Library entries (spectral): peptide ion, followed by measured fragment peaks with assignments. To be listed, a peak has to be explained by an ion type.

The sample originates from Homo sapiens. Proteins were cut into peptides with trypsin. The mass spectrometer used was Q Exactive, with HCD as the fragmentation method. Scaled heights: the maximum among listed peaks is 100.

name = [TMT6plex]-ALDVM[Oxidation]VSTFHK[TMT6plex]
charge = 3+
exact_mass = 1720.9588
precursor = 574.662
Peak m/z, I, assignment
110.072, 61, imm H
120.081, 35, imm F
230.171, 100, tag ion
257.140, 8, int FH-28
257.171, 27, y2^2+
285.134, 8, int FH
301.208, 10, b1
330.708, 6, y3^2+
376.276, 83, y1
414.292, 11, b2
513.336, 43, y2
529.320, 73, b3
600.394, 10, a4
628.388, 66, b4
660.405, 16, y3
711.426, 29, b5-64
761.454, 9, y4
775.423, 22, b5
810.494, 5, b6-64
848.485, 12, y5
947.544, 4, y6
END
Match confidence: 99%

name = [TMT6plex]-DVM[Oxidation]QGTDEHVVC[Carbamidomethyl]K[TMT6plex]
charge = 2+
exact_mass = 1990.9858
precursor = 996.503
Peak m/z, I, assignment
110.072, 7, imm H
230.171, 27, tag ion
317.203, 4, a1
345.198, 24, b1
376.277, 13, y1
416.272, 23, a2
444.267, 17, b2
527.307, 8, b3-64
536.307, 24, y2
591.307, 3, b3
629.788, 2, b9^2+
635.377, 30, y3
655.362, 5, b4-64
692.355, 1, y10-18^2+
712.386, 4, b5-64
734.445, 12, y4
871.501, 12, y5
928.459, 14, b7-64
964.504, 100, precursor-64^2+
987.484, 2, precursor-18^2+
987.990, 5, precursor-17^2+
992.452, 5, b7
1000.550, 12, y6
1057.506, 9, b8-64
1115.555, 5, y7
1121.484, 4, b8
1194.562, 9, b9-64
1216.612, 2, y8
1258.540, 5, b9
1273.643, 7, y9
1293.622, 6, b10-64
1456.698, 2, b11
END
Match confidence: 99%

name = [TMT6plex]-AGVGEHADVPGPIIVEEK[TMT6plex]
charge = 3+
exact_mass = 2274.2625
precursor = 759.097
Peak m/z, I, assignment
110.072, 39, imm H
155.082, 10, int PG
183.150, 17, int PI-28
211.145, 9, int PI
230.171, 45, tag ion
252.134, 6, int PGP
324.130, 6, int GEH
359.247, 6, y1-17
376.276, 29, y1
390.714, 33, b6^2+
426.233, 11, b7^2+
457.299, 7, b3
474.742, 6, b8-18^2+
478.304, 9, int PGPII
483.747, 100, b8^2+
505.320, 19, y2
514.321, 7, b4
533.281, 13, b9^2+
605.869, 5, y9^2+
615.368, 9, a5
634.363, 31, y3
643.362, 44, b5
733.433, 47, y4
780.422, 8, b6
846.516, 26, y5
966.486, 44, b8
1037.562, 6, a9
1056.657, 7, y7
1065.556, 14, b9
1113.679, 8, y8
1210.730, 23, y9
END
Match confidence: 99%

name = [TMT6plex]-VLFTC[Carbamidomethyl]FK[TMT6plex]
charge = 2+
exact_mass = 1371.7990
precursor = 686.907
Peak m/z, I, assignment
120.081, 6, imm F
230.170, 100, tag ion
301.244, 22, a1
329.239, 36, b1
376.276, 18, y1
414.331, 3, a2
442.323, 21, b2
523.344, 9, y2
561.397, 3, a3
589.389, 11, b3
683.375, 12, y3
690.437, 5, b4
784.423, 14, y4
850.474, 4, b5
931.489, 15, y5
1044.574, 16, y6
END
Match confidence: 99%